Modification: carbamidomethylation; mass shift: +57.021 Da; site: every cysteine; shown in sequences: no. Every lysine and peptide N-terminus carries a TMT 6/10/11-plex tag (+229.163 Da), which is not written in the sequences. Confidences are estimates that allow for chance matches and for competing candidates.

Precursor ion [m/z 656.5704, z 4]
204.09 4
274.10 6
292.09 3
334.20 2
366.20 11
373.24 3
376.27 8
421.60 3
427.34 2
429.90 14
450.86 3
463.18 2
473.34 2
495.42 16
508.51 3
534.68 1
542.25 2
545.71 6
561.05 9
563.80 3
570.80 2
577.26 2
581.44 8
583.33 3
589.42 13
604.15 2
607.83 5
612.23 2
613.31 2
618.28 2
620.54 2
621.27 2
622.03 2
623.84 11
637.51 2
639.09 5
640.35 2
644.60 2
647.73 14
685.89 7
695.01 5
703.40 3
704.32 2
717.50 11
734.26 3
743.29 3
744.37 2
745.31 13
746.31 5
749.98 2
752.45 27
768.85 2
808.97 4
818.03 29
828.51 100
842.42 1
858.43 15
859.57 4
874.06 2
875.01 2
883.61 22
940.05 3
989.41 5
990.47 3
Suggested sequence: AEMALLMMDEDEDS(+79.97)KK [secure, 99%]
PTMs: phosphorylation on S14 | Elemental formula: C99[13C]12H187N21[15N]3O39PS3 | Intensity explained: 44% | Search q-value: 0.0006 | Order not fixed by the main ion series: A1-L5, D9-D13, S14-K15
Marked peaks:
- 376.27: y1
- 429.90: b6(2+) or b2
- 450.86: y3(2+)
- 495.42: b7(2+)
- 561.05: b3 or b8(2+)
- 581.44: y6-98(2+)
- 589.42: y10(3+)
- 703.40: y8-98(2+)
- 745.31: b5
- 746.31: b5 M+1
- 752.45: y8(2+)
- 768.85: y9-98(2+)
- 818.03: y9(2+)
- 858.43: b6
- 859.57: b6 M+1
- 883.61: y10(2+)
- 940.05: y11(2+)
- 989.41: b7
- 990.47: b7 M+1

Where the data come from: The sample was prepared from Homo sapiens. Sample conditions: strain: HEK293T; material: cells; extract: phosphopeptide enrichment (Fe-NTA); fraction: 6. Proteins were subjected to digestion with trypsin. Which instrument and fragmentation? Orbitrap Fusion Lumos and CID. Fragments were measured at unit resolution, so match them within 0.5 m/z.